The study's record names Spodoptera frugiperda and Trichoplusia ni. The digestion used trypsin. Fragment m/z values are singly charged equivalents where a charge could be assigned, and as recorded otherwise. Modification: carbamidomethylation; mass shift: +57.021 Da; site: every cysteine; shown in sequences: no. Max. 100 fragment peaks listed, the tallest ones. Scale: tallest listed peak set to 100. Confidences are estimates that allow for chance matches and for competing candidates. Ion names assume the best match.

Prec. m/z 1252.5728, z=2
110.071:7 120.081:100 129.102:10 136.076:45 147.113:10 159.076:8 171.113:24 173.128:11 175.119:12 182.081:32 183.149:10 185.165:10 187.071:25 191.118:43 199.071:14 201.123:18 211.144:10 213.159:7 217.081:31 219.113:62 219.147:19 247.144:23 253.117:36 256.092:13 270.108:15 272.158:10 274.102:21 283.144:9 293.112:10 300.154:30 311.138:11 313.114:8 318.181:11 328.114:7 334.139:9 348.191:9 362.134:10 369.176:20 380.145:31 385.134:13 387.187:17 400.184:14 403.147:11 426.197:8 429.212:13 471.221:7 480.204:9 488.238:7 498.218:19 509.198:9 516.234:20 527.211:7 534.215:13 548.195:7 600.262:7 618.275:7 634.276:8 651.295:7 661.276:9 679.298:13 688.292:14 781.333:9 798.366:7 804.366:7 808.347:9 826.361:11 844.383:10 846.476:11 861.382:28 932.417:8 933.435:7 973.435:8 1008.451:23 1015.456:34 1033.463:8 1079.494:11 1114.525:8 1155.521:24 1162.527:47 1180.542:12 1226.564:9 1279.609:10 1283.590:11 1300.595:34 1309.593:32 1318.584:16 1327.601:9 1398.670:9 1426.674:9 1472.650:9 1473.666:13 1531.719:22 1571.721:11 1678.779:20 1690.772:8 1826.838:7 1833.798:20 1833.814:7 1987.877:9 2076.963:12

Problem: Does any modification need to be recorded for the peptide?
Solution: No, none to report.

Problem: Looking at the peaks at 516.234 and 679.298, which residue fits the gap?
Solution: The spacing comes out at 163.064. That corresponds to tyrosine (Y), residue mass 163.063.

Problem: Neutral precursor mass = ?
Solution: Evaluating 2 × (m/z − 1.00728) gives 2503.131 Da.

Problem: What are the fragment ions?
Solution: {"y1+": 182.081, "y2+": 253.117, "y3+": 400.184, "y8+": 933.435, "y14+": 1531.719, "y15+": 1678.779, "b2+": 171.113, "b3+": 300.154, "b4+": 387.187, "b5+": 516.234, "b6+": 679.298, "b7+": 826.361, "b8+": 973.435, "b11+": 1300.595, "b14+": 1571.721, "b16+": 1833.814, "b4-H2O+": 369.176, "b5-H2O+": 498.218, "b6-H2O+": 661.276, "b7-H2O+": 808.347, "b11-NH3+": 1283.590, "b18-H2O+": 1987.877, "a3+": 272.158, "a5+": 488.238, "a6+": 651.295, "a7+": 798.366, "int(GES-H2O)": 256.092, "int(GES)": 274.102, "int(VFA)": 318.181, "int(FDA)": 334.139, "int(TVF)": 348.191, "int(SEY-H2O)": 362.134, "int(SEY)": 380.145, "int(GESE)": 403.147, "int(SEYF)": 527.211, "int(PSSFD)": 534.215, "immonium F": 120.081, "immonium Y": 136.076}

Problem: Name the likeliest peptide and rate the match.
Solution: LGESEYFFGNRPSSFDATVFAY
Confidence: near certain
Next best: none

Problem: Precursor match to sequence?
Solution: That is an error of -0.9 ppm, since the calculated m/z is 1252.5739.

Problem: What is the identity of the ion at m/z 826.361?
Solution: The annotation at m/z 826.361 is b7+, which stands for the first 7 residues (LGESEYF), charge 1+.

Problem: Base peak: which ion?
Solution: The ion at m/z 120.081 is immonium F, corresponding to the immonium ion of phenylalanine.